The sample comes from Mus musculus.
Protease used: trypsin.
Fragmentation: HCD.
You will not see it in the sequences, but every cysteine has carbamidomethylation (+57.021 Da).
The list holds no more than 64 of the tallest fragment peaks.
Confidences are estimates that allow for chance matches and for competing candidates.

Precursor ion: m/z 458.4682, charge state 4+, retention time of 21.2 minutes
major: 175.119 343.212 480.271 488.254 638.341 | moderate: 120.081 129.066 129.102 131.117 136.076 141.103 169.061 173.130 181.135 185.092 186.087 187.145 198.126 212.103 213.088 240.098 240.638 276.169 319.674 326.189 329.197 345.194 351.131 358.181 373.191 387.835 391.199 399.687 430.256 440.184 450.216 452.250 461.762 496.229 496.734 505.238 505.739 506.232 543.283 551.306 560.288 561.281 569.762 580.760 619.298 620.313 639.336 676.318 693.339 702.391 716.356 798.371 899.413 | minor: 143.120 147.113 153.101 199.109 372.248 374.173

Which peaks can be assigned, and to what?
175.119: y1
343.212: y3
480.271: y4
240.638: y4++
551.306: y5
638.341: y6
319.674: y6++
798.371: y7
399.687: y7++
899.413: y8
450.216: y8++
276.169: b2
391.199: b3
488.254: b4
619.298: b5
676.318: b6
505.238: y9-H2O++
569.762: y10-NH3++
373.191: b3-H2O
374.173: b3-NH3
185.092: internal DP-CO
186.087: internal GQ
213.088: internal DP
120.081: imm(F)

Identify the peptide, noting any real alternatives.
* KFDPMGQQTCSAHPAR	confident